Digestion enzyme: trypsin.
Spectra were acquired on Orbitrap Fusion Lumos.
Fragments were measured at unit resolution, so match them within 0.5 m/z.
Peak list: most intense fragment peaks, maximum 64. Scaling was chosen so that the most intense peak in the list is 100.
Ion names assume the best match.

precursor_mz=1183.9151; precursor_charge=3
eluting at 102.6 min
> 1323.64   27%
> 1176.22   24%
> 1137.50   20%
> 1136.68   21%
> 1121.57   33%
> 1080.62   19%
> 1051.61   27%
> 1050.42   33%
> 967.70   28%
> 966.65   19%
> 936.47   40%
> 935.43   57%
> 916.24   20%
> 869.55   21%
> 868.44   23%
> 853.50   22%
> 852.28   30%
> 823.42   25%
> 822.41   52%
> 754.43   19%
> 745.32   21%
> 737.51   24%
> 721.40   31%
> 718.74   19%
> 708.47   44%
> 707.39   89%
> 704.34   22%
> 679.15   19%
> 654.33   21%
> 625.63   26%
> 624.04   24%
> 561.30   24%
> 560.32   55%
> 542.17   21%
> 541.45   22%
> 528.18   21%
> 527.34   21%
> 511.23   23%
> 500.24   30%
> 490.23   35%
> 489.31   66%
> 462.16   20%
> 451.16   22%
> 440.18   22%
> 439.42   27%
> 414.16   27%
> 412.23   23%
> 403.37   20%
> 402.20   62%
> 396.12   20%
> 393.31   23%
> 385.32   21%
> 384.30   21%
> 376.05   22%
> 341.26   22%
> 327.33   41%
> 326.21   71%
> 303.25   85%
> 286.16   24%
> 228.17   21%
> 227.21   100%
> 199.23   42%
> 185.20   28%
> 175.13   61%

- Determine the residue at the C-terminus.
  It is arginine (R).

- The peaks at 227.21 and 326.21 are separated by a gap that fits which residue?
  Peak-to-peak difference 99.00; matches valine (V), residue mass 99.07.

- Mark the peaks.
  b2: 227.21
y6: 707.39
y2: 303.25
b3: 326.21
y4: 489.31
y3: 402.20
y1: 175.13
y8: 935.43
y5: 560.32
y7: 822.41
y6 13C: 708.47
a2: 199.23
y8 13C: 936.47
y10: 1121.57
y9 or b24++: 1050.42
b8: 721.40
b4: 439.42
y12: 1323.64
y7 13C: 823.42
y5 13C: 561.30
y2-NH3: 286.16
y3-H2O: 384.30
b12: 1136.68
y3 13C: 403.37
b10: 966.65

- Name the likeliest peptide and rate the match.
  LIVLGGPAMNIGLGGGAASSM(ox)ASGQSDADLDFASVQR - 0.95

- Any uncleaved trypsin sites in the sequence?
  Missed cleavages: none.

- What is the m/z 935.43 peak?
  Assignment for m/z 935.43: y8, i.e. the last 8 residues (LDFASVQR), charge 1+.